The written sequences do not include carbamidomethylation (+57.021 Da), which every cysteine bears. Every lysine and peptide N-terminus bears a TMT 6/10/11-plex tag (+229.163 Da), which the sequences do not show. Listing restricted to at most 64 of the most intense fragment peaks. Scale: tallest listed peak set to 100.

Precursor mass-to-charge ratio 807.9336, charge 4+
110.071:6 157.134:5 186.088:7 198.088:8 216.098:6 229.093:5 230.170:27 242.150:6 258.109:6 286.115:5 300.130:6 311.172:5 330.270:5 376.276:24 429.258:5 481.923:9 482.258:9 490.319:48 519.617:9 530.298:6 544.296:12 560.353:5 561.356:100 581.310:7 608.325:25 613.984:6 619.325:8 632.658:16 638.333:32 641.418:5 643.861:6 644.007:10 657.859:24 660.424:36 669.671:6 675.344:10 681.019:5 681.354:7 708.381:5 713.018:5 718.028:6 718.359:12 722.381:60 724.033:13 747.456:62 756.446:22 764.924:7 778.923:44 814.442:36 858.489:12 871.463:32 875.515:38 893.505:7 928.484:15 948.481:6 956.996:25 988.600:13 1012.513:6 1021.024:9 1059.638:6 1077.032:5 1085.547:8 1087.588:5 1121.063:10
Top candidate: QALVDHGHQVELANNGQEALQSVANK (confident)
PTMs: only the fixed ones
Mass error: +0.0 ppm
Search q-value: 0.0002
Neutral mass: 3227.705 Da
Matched peaks: 561.36 (y3); 747.46 (y5); 722.38 (b11++); 490.32 (y2); 778.92 (b12++); 875.52 (y6); 660.42 (y4); 814.44 (b13++); 638.33 (b16+++); 871.46 (b14++); 230.17 (tag ion); 957.00 (b16++); 608.33 (b9++); 657.86 (b10++); 376.28 (y1); 756.45 (b5); 928.48 (b15++); 988.60 (y7); 724.03 (b18+++); 858.49 (y6-NH3); 544.30 (b8++); 1121.06 (b19++); 482.26 (b11+++ iso1); 1021.02 (b17++); 481.92 (b11+++); 519.62 (b12+++); 1085.55 (b18++); 198.09 (int. QS-H2O); 619.33 (b15+++); 893.51 (b6); 581.31 (b14+++); 681.35 (b17+++ iso1); 186.09 (int. AN); 216.10 (int. QS); 258.11 (int. QE); 110.07 (imm. H); 1012.51 (b17-NH3++); 1059.64 (y8); 948.48 (b16-NH3++); 242.15 (int. LQ); 300.13 (int. ANN); 1087.59 (b8); 286.12 (int. NNG); 229.09 (int. NN); 1077.03 (b18-NH3++); 641.42 (b4); 681.02 (b17+++)

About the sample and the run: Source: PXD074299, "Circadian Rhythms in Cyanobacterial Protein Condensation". Sample origin: Synechococcus elongatus PCC 7942 = FACHB-805. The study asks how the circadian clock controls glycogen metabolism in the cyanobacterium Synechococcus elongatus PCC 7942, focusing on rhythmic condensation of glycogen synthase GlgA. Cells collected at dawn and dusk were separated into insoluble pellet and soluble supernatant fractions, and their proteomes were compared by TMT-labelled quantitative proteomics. Recorded for this sample: strain: PCC 7942; time: dawn; extract: soluble supernatant fraction. Digestion enzyme: trypsin. Mass spectrometer: Orbitrap Fusion Lumos. Fragmentation method: HCD.